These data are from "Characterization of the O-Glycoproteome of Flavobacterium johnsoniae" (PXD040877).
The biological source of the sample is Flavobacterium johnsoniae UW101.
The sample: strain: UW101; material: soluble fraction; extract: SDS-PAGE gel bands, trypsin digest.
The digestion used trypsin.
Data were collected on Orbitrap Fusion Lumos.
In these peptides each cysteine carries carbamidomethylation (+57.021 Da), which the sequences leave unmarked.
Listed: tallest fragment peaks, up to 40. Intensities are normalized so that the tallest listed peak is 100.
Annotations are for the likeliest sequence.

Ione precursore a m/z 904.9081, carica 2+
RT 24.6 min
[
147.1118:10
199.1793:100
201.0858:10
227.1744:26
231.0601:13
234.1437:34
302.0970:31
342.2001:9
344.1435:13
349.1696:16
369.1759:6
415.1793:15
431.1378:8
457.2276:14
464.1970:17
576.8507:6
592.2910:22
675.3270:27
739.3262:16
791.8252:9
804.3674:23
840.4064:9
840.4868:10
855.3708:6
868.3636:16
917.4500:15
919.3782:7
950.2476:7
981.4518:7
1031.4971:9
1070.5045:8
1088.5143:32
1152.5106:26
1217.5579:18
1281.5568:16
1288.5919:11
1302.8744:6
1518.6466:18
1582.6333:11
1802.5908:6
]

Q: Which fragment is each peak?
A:
147.1118 y1 +K
234.1437 y2 +S
349.1696 y3 +D
464.1970 y4 +D
592.2910 y5 +K
739.3262 y6 +M[+15.9949]
868.3636 y7 +E
981.4518 y8 +I
1152.5106 y10 +GN
1281.5568 y11 +E
1582.6333 y14 +DDA
791.8252 y14++
227.1744 b2 +LI
342.2001 b3 +D
457.2276 b4 +D
1070.5045 b10
675.3270 y6-CH4SO
804.3674 y7-CH4SO
917.4500 y8-CH4SO
1031.4971 y9-CH4SO
1088.5143 y10-CH4SO
1217.5579 y11-CH4SO
1288.5919 y12-CH4SO
1518.6466 y14-CH4SO
199.1793 a2
201.0858 int. AE
231.0601 int. DD
302.0970 int. DDA
344.1435 int. IDD
415.1793 int. IDDA
431.1378 int. DDAE

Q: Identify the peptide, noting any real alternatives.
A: LIDDAEGNIEM[+15.9949]KDDSK
Confidence: confident

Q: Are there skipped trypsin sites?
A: Missed cleavage count: 1; located after K12.

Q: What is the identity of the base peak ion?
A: The annotation at m/z 199.1793 is a2, which stands for the first 2 residues (LI), charge 1+, minus CO.